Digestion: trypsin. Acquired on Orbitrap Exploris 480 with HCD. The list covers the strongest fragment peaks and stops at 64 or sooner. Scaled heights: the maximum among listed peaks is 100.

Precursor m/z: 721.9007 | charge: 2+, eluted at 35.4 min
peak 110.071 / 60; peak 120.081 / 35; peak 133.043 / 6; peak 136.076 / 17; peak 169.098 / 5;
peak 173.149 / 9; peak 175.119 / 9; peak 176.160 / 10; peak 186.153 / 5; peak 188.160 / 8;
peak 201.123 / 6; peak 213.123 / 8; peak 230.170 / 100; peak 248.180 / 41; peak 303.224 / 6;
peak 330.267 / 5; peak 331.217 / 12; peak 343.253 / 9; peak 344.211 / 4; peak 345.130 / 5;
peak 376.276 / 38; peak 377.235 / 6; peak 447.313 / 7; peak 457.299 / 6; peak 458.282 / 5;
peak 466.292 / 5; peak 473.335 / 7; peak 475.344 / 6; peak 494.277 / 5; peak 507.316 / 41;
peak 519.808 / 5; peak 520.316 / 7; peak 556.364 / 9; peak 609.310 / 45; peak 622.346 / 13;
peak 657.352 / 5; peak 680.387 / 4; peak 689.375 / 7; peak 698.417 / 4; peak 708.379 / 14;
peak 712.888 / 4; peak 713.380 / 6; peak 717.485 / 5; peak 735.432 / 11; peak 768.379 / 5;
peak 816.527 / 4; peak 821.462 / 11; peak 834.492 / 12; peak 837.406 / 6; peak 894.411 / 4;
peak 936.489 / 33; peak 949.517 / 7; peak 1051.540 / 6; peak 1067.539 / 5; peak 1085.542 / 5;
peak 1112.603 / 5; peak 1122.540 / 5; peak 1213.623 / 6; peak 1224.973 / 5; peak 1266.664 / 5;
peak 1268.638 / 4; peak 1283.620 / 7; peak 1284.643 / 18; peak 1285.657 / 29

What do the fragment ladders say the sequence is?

For the precursor at m/z 721.9007 in charge state 2+, the neutral mass is 1441.787 Da.

y series from the C-terminal end, starting value H2O + H+ (19.018):
y1 376.276: +357.258 = K(+229.16)
y2 507.316: +131.040 = M
y3 622.346: +115.030 = D
y4 735.432: +113.086 = L/I
y5 834.492: +99.060 = V
y6 949.517: +115.025 = a mass that would fit D
What remains between the final y ion and the whole peptide (MH+)? 493.28 = a gap that could be T + Y, after taking off the terminal +229.16

The b ladder begins at 1.007 (a proton) and is read from the N-terminus:
b1 331.217: +330.210 = T with the terminal +229.16
b2 494.277: +163.060 = Y
b3 609.310: +115.033 = a mass that would fit D
b4 708.379: +99.069 = V
b5 821.462: +113.083 = L/I
b6 936.489: +115.027 = D
b7 1067.539: +131.050 = M
Mass difference, last b ion to MH+ minus H2O: 357.24 = K(+229.16)

From these steps alone: [+229.1629]-TY(115.033 Da)VLDMK[+229.1629]. L = Leu or Ile.

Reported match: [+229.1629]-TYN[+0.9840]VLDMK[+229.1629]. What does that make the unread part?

115.033 Da is N[+0.9840], whose residues add up to 115.027.
Whole peptide: calculated 1441.789 Da, measured 1441.787.

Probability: 99%
Ion assignments: [(136.076, "Imm-Y"), (230.170, "intact tag"), (303.224, "a1"), (331.217, "b1"), (376.276, "y1"), (466.292, "a2"), (494.277, "b2"), (507.316, "y2"), (609.310, "b3"), (622.346, "y3"), (680.387, "a4"), (708.379, "b4"), (712.888, "precursor-H2O(2+)"), (713.380, "precursor-NH3(2+)"), (735.432, "y4"), (821.462, "b5"), (834.492, "y5"), (936.489, "b6"), (949.517, "y6"), (1067.539, "b7"), (1112.603, "y7")]